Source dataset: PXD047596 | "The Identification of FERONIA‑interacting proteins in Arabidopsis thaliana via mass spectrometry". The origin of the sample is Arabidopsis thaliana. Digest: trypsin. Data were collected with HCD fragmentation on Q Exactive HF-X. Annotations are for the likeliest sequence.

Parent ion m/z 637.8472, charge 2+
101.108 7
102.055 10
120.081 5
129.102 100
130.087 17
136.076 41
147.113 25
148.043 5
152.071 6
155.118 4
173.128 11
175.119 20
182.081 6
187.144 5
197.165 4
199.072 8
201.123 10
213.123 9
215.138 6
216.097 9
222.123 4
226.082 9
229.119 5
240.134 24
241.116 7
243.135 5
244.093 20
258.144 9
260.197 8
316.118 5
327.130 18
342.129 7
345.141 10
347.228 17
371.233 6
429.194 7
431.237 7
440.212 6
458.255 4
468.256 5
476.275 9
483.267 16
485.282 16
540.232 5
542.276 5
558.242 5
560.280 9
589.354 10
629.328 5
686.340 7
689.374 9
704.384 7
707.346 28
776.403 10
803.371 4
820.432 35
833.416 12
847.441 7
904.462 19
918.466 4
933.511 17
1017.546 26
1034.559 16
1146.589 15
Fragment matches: y1 +K at 147.113, y2 +L at 260.197, y3 +S at 347.228, y4 +E at 476.275, y5 +I at 589.354, y6 +D at 704.384, y7 +E at 833.416, y8 +A at 904.462, y9 +L at 1017.546, y10 +E at 1146.589, b2 +KE at 258.144, b3 +L at 371.233, b6 +AED at 686.340, y1-H2O at 129.102, y1-NH3 at 130.087, y4-H2O at 458.255, b2-H2O at 240.134, b2-NH3 at 241.116, a1 at 101.108, p-NH3++ at 629.328, int. LAED at 429.194, imm. E at 102.055
Peptide: KELAEDIESLK
Confidence: 99%
Next best: -
Modified residues: none
Theoretical neutral mass: 1273.6765 Da
Error: +2.6 ppm
Matched intensity: 45%
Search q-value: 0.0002
Precursor neutral mass: 1273.680 Da
Order taken from the database: none